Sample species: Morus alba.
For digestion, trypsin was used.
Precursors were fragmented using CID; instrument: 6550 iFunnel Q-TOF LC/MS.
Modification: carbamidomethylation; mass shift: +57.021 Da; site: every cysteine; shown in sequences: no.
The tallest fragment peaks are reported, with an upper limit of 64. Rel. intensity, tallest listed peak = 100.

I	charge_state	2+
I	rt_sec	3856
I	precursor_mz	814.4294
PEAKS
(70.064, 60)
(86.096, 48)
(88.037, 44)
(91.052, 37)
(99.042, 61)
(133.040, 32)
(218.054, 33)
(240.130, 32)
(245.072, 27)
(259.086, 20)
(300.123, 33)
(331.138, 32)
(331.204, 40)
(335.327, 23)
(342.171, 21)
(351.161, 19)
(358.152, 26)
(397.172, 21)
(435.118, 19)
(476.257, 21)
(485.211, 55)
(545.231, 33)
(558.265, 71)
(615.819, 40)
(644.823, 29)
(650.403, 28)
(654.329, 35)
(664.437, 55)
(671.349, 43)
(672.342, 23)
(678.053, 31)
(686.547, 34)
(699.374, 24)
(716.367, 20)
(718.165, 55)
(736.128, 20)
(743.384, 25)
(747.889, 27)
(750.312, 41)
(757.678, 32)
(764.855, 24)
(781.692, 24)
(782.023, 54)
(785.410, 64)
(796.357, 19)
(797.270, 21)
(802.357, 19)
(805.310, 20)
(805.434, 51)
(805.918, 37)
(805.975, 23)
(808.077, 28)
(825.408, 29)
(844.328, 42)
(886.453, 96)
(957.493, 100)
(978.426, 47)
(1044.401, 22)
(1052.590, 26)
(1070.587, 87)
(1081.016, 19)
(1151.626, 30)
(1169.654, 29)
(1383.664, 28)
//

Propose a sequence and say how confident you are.
LGCQVIATPELDGVR (confident, 99%)

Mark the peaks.
y3 (331.204), y7 (785.410), y8 (886.453), y9 (957.493), y10 (1070.587), y11 (1169.654), b3 (331.138), b5 (558.265), b6 (671.349), y11-H2O (1151.626), b6-NH3 (654.329), b8-H2O (825.408), p-NH3^2+ (805.918), imm(P) (70.064), imm(L/I) (86.096)